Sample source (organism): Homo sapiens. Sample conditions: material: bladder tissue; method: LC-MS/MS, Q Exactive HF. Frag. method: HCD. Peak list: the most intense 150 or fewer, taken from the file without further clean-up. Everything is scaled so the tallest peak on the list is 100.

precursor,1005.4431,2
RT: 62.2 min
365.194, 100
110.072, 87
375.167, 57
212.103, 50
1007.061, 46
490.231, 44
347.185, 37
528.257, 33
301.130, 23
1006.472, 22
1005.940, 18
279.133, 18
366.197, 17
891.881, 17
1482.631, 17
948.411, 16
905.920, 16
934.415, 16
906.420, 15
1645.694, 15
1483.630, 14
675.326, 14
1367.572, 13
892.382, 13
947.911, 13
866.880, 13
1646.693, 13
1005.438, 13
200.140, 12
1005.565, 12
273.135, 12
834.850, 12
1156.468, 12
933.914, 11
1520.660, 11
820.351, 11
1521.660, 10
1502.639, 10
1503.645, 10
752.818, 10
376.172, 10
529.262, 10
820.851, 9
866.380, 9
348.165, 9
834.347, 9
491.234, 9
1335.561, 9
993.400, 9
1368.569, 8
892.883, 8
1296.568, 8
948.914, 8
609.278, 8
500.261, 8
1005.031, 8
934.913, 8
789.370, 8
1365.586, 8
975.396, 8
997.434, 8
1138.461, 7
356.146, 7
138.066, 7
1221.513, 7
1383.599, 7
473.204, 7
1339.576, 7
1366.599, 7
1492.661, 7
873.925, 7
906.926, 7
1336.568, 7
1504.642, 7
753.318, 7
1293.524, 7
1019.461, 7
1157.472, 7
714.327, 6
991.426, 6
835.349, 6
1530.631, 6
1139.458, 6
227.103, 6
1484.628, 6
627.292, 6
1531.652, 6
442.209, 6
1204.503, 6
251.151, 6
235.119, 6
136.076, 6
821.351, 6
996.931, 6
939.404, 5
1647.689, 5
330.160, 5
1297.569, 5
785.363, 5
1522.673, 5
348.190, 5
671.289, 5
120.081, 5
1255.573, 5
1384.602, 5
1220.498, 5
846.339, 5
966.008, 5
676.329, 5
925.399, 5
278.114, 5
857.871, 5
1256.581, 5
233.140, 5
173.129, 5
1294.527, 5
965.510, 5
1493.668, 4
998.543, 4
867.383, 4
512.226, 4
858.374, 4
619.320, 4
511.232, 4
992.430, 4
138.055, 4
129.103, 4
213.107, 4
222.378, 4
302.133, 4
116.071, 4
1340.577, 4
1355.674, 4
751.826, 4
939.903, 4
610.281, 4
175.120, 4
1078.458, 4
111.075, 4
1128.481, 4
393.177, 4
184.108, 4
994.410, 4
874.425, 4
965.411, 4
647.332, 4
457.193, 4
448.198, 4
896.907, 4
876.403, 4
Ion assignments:
110.072 immonium H
111.075 immonium H iso1
116.071 y1
120.081 immonium F
136.076 immonium Y
184.108 int PN-CO
200.140 a2
212.103 int PN
213.107 int PN iso1
235.119 int HP
251.151 int LH
273.135 int HY-CO
278.114 int NY
279.133 y2
301.130 int HY
302.133 int HY iso1
347.185 b3-H2O
348.165 b3-NH3
348.190 b3-H2O iso1
365.194 b3
366.197 b3 iso1
375.167 y3-H2O
376.172 y3-H2O iso1
393.177 y3
448.198 int HYF
473.204 y4-NH3
490.231 y4
491.234 y4 iso1
500.261 a4
511.232 b4-NH3
512.226 int HPNY
528.257 b4
529.262 b4 iso1
627.292 y5
647.332 a5
675.326 b5
676.329 b5 iso1
714.327 y6
751.826 b13-H2O++
785.363 y7
789.370 b6
857.871 b15-NH3++
858.374 b15-NH3++ iso1
866.380 b15++
866.880 b15++ iso1
867.383 b15++ iso2
876.403 b7
891.881 y15++
892.382 y15++ iso1
892.883 y15++ iso2
939.404 b16-NH3++
939.903 b16-NH3++ iso1
947.911 b16++
948.411 b16++ iso1
948.914 b16++ iso2
991.426 b8
992.430 b8 iso1
996.931 precursor-NH3++
997.434 precursor-NH3++ iso1
1005.438 precursor++
1005.940 precursor++ iso1
1019.461 y9
1078.458 b9
1204.503 y11-NH3
1221.513 y11
1296.568 b11
1297.569 b11 iso1
1335.561 y12
1336.568 y12 iso1
1365.586 b12-H2O
1366.599 b12-H2O iso1
1383.599 b12
1384.602 b12 iso1
1482.631 y13
1483.630 y13 iso1
1484.628 y13 iso2
1492.661 a13
1493.668 a13 iso1
1502.639 b13-H2O
1503.645 b13-H2O iso1
1504.642 b13-H2O iso2
1520.660 b13
1521.660 b13 iso1
1522.673 b13 iso2
1645.694 y14
1646.693 y14 iso1
1647.689 y14 iso2
Putative IDs:
  NLHYFNSDSFASHPNYP, probability 99%
Chemical formula: C92H120N24O28
Share of listed intensity explained: 69%
Protein match: Aldo-keto reductase family 1 member C3 (AKR1C3, P42330)
Species: Homo sapiens
Order taken from the database: N1-L2